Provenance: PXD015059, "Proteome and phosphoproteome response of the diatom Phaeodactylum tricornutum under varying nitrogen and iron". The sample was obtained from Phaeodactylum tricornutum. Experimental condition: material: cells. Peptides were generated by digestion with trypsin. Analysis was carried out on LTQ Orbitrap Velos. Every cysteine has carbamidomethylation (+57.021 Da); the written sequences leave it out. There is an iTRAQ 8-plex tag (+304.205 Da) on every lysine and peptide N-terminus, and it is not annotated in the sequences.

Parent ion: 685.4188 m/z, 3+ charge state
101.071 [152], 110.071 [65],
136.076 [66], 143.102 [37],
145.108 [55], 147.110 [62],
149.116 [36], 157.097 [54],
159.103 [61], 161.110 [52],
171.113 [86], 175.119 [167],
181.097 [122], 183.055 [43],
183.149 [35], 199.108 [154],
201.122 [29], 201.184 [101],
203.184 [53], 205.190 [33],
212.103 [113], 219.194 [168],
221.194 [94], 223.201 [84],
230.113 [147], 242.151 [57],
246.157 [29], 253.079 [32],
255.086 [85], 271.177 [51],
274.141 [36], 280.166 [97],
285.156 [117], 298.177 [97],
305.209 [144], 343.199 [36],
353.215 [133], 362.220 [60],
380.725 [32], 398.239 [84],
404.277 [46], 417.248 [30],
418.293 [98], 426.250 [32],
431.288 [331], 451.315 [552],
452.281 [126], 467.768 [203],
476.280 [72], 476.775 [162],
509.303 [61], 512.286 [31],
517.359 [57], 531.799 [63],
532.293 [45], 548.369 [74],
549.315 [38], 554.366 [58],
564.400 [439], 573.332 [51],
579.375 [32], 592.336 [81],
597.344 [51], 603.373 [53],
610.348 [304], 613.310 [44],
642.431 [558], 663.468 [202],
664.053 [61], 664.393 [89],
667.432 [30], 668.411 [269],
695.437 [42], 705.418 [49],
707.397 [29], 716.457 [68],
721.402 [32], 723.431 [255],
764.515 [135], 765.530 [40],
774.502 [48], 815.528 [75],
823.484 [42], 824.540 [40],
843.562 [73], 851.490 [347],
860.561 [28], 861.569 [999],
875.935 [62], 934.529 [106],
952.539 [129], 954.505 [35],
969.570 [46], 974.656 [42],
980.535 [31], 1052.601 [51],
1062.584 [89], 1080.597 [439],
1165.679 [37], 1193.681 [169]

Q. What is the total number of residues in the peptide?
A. 13 amino acid residues.

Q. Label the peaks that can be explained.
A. 861.57 y5+; 451.32 y1+; 564.40 y2+; 1080.60 b7+; 851.49 b5+; 431.29 y5++; 610.35 b3+; 723.43 b4+; 663.47 y3+; 1193.68 b8+; 199.11 int. PT; 101.07 immonium Q; 230.11 int. QT; 305.21 cleaved tag; 764.52 y4+; 952.54 b6+; 452.28 b1+; 181.10 int. PT-H2O; 212.10 int. QT-H2O; 934.53 b6-H2O+; 298.18 int. PTV; 280.17 int. PTV-H2O; 1062.58 b7-H2O+; 171.11 int. PT-CO; 592.34 b3-H2O+; 843.56 y5-H2O+; 509.30 b2+; 242.15 int. LQ; 1052.60 a7+; 705.42 b4-H2O+; 695.44 a4+; 974.66 y6+; 1165.68 a8+; 343.20 int. TLQ; 201.12 int. TV

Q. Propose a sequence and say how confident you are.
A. FGTLQTQIPTVIK (99%)

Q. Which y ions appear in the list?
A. y1, y2, y3, y4, y5 and y6.

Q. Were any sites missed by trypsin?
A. Missed sites: 0.